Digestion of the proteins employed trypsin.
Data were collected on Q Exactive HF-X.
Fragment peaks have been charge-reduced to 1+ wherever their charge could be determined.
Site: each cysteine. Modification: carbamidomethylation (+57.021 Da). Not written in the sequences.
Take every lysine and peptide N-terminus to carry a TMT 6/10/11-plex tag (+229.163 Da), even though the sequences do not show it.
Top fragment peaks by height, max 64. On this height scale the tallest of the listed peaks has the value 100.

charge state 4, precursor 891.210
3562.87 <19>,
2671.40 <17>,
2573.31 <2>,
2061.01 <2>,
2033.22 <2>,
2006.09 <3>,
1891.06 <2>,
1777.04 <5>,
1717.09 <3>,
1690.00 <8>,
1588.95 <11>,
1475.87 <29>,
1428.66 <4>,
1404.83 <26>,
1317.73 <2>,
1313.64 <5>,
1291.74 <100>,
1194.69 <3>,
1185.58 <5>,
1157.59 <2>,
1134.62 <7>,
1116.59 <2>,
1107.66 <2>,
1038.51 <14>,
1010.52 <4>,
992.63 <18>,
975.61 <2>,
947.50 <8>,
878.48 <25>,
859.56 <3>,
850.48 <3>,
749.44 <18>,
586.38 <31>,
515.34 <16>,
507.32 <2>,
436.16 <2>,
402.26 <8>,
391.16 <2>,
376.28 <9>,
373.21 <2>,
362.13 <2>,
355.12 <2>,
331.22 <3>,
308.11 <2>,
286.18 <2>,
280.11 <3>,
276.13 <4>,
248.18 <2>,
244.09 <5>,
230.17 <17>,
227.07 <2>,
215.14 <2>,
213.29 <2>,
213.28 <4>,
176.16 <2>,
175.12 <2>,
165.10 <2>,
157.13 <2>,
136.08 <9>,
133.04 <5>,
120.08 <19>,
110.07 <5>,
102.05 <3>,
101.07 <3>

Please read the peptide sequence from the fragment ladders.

Since the precursor at m/z 891.210 has charge 4+, its neutral mass is 3560.811 Da.

For the y series, read from the C-terminus and start from water plus a proton (19.018):
y1 376.28: +357.26 = K(+229.16)
y2 507.32: +131.04 = M
y4 992.63: +485.31 = a gap that fits K(+229.16) + Q (order open)
y5 1107.66: +115.03 = D
y6 1194.69: +87.03 = S
y7 1291.74: +97.05 = P
y8 1404.83: +113.09 = L/I
y9 1475.87: +71.04 = A
y10 1588.95: +113.08 = L/I
y11 1690.00: +101.05 = T
y12 1777.04: +87.04 = S
y13 1891.06: +114.02 = N
y14 2006.09: +115.03 = D
MH+ exceeds the last y ion by 1555.73, corresponding to a stretch of undetermined residues

Beginning at a proton (1.007), read the b ions from the N-terminus:
b1 331.22: +330.21 = T with the terminal +229.16
b2 402.26: +71.04 = A
b3 515.34: +113.08 = L/I
b4 586.38: +71.04 = A
b5 749.44: +163.06 = Y
b6 878.48: +129.04 = E
b7 1038.51: +160.03 = C(+57.02)
b8 1185.58: +147.07 = F
b9 1313.64: +128.06 = Q
b10 1428.66: +115.02 = D

Joining the ladders at b 1428.66 and y 2006.09: 128.08 = Q

Partial sequence: TALAYECFQDQDNSTLALPSD(485.31 Da)MK. Leu and Ile weigh the same, so both are written L.

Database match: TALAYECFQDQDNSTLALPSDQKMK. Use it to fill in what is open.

QK(tmt) accounts for the 485.31 gap (calc. 485.316).
The whole peptide comes to 3560.810 Da, against 3560.811 measured.

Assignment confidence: 99%
Ion assignments:
101.07 immonium Q
102.05 immonium E
120.08 immonium F
133.04 immonium C(cam)
136.08 immonium Y
215.14 int TL
230.17 whole tag
244.09 int QD
276.13 int FQ
280.11 int CF-CO
286.18 int TLA
308.11 int CF
331.22 b1
373.21 int STLA
376.28 y1
391.16 int FQD
402.26 b2
436.16 int CFQ
507.32 y2
515.34 b3
586.38 b4
749.44 b5
850.48 a6
878.48 b6
975.61 y4-NH3
992.63 y4
1010.52 a7
1038.51 b7
1107.66 y5
1116.59 y16-NH3(2+)
1157.59 a8
1185.58 b8
1194.69 y6
1291.74 y7
1313.64 b9
1404.83 y8
1428.66 b10
1475.87 y9
1588.95 y10
1690.00 y11
1777.04 y12
1891.06 y13
2006.09 y14